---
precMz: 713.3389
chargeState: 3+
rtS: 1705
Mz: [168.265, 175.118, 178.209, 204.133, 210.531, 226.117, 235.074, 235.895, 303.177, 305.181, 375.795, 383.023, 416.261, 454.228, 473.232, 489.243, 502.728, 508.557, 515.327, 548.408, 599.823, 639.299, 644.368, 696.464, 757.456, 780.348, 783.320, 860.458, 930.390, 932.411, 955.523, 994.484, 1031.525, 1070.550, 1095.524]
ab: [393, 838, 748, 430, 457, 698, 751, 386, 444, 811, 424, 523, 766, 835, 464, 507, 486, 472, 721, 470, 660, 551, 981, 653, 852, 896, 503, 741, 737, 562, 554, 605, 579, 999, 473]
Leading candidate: KYTQM[Oxidation]DFLTTIKDM[Oxidation]QDK
Estimated probability: 0.90
Mods: oxidation on M5 and oxidation on M14 | Theoretical neutral mass: 2137.0071 Da | Precursor mass error: -5.7 ppm | Share of listed intensity explained: 19% | Bond coverage: 5 of 16 | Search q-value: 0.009 | Protein's organism: Flavobacterium johnsoniae | Residues the ladder does not order: K1-D6, T10-I11, K12-K17
Peak identities:
473.232,y4-CH4SO
780.348,y6
783.320,b6
930.390,b7
994.484,y8
1031.525,y9-CH4SO
1095.524,y9

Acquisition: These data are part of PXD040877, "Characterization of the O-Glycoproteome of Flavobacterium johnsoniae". The sample is from Flavobacterium johnsoniae UW101. Recorded for this sample: strain: UW101; material: soluble fraction; extract: SDS-PAGE gel bands, trypsin digest. Enzyme used for proteolysis: trypsin. The peptides were measured on Orbitrap Fusion Lumos.